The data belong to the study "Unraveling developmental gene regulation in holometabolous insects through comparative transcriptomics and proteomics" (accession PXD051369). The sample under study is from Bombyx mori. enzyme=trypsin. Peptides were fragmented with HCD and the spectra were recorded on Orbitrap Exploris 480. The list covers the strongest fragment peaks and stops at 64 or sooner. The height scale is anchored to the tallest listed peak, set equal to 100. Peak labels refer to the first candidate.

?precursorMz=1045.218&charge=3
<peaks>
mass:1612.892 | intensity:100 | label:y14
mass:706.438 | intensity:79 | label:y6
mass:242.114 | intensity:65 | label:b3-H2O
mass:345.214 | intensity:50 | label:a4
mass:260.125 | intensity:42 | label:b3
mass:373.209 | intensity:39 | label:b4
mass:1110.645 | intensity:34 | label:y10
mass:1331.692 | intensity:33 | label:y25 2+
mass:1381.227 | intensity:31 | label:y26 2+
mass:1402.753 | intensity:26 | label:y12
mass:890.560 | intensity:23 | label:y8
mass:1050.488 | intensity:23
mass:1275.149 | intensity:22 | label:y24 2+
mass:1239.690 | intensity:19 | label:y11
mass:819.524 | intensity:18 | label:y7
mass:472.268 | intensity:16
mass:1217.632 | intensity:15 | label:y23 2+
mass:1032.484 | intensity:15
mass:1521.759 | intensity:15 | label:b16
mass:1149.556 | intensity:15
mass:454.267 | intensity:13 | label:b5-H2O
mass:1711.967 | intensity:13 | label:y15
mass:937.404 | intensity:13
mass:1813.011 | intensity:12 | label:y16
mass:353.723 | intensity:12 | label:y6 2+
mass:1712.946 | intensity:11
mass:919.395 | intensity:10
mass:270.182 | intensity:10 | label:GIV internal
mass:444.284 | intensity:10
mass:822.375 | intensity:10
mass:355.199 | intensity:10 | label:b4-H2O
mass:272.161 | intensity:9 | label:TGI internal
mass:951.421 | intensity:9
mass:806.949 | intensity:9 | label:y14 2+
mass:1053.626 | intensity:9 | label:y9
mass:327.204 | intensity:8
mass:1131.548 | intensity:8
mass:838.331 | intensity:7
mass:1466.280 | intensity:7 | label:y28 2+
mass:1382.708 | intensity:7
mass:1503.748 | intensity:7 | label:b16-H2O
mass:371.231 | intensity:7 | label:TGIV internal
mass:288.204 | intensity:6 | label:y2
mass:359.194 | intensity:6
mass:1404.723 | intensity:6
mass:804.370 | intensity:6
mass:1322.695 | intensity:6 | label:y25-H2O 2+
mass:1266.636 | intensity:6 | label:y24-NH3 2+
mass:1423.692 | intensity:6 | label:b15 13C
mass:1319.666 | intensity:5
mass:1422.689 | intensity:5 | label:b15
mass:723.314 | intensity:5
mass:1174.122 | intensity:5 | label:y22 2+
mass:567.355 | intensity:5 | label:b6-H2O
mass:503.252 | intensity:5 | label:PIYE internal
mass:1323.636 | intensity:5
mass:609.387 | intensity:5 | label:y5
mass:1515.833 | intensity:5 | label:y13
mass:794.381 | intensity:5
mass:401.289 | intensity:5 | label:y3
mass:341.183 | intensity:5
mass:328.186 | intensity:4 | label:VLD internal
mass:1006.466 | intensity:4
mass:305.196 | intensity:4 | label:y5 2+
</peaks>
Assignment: TTGIVLDSGD[Dehydrated]GVSHTVPIYEGYALPHAILR
Match probability: 50%
Also possible: TTGIVLDSGDGVS[Dehydrated]HTVPIYEGYALPHAILR (confidence 25%); other (confidence 25%)
The site of the modification is ambiguous.